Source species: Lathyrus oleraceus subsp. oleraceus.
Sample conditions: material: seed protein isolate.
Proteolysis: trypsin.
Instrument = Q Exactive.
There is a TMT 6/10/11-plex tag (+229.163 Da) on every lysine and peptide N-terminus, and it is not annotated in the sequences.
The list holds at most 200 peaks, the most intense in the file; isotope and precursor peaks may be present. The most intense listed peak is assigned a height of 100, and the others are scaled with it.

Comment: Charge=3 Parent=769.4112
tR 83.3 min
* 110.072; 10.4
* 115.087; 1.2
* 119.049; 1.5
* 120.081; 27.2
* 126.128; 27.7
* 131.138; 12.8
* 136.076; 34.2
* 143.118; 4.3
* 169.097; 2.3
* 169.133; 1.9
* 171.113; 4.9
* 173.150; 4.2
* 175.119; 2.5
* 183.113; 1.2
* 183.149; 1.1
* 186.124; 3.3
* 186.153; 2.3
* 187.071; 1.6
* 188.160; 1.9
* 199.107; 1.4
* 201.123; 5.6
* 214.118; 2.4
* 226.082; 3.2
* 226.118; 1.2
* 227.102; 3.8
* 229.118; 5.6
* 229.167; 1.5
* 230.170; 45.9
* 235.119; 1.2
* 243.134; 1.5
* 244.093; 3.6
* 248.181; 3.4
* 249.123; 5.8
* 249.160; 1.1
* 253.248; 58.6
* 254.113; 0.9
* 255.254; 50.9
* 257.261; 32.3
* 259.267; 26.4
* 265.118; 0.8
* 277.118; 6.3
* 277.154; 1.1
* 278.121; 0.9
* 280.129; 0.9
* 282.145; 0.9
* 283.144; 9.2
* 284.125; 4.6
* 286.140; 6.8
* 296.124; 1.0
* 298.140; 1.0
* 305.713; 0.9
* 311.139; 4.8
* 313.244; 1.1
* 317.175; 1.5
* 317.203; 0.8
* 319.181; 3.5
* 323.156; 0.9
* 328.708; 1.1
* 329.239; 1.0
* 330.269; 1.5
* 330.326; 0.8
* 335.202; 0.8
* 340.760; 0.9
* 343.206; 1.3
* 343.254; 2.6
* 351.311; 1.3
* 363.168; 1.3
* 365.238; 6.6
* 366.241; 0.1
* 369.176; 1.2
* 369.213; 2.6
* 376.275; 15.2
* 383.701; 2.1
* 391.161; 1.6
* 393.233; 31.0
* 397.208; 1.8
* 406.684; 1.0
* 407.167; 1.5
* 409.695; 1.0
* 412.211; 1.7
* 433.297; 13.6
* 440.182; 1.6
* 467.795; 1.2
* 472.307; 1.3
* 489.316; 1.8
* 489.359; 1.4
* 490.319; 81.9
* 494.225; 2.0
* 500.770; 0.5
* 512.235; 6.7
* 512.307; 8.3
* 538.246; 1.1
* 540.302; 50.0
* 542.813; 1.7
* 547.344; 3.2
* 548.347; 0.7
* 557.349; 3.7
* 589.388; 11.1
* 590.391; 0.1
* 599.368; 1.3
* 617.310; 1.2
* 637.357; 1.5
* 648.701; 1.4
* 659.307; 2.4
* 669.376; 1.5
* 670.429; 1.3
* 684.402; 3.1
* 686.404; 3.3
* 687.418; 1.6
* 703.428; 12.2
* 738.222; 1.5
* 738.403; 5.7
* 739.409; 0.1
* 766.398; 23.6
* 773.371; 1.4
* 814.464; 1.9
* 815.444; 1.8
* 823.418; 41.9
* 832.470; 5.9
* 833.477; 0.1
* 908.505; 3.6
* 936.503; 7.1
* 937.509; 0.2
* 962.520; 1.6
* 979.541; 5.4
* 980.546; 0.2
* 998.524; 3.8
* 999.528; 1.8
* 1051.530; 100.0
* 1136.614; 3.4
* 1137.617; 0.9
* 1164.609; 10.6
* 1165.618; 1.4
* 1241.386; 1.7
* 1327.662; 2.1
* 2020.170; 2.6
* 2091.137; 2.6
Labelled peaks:
376.275	y1 +K
433.297	y2 +G
490.319	y3 +G
589.388	y4 +V
703.428	y5 +N
832.470	y6 +E
979.541	y7 +F
393.233	b1 +Y
540.302	b2 +F
637.357	b3 +P
766.398	b4 +E
823.418	b5 +G
936.503	b6 +I
1051.530	b7 +D
1164.609	b8 +I
472.307	y3-H2O
686.404	y5-NH3
814.464	y6-H2O
815.444	y6-NH3
962.520	y7-NH3
365.238	a1
512.307	a2
738.403	a4
908.505	a6
1136.614	a8
143.118	int. GI-CO
171.113	int. GI
186.124	int. NV-CO
187.071	int. EG
199.107	int. PE-CO
201.123	int. ID-CO
214.118	int. NV
226.082	int. EN-H2O
227.102	int. PE
229.118	int. ID
244.093	int. EN
249.123	int. FE-CO
249.160	int. IY-CO
277.118	int. FE
277.154	int. IY
283.144	int. YF-CO
284.125	int. PEG
286.140	int. GID
311.139	int. YF
391.161	int. FEN
397.208	int. PEGI
440.182	int. YFE
512.235	int. PEGID
120.081	immonium F
136.076	immonium Y
230.170	whole tag
126.128	tag reporter
131.138	tag reporter
278.121	int. FE isotope
366.241	a1 isotope
590.391	y4 isotope
739.409	a4 isotope
833.477	y6 isotope
937.509	b6 isotope
980.546	y7 isotope
1137.617	a8 isotope
1165.618	b8 isotope
Best hit: YFPEGIDIYFENVGGK
Confidence in the match: 99%
Chemical formula: C104[13C]8H162N20[15N]2O30; Precursor mass error: +3.5 ppm; Backbone bonds with an ion: 15 of 15; Observed mass: 2305.212 Da; Order not fixed by the main ion series: none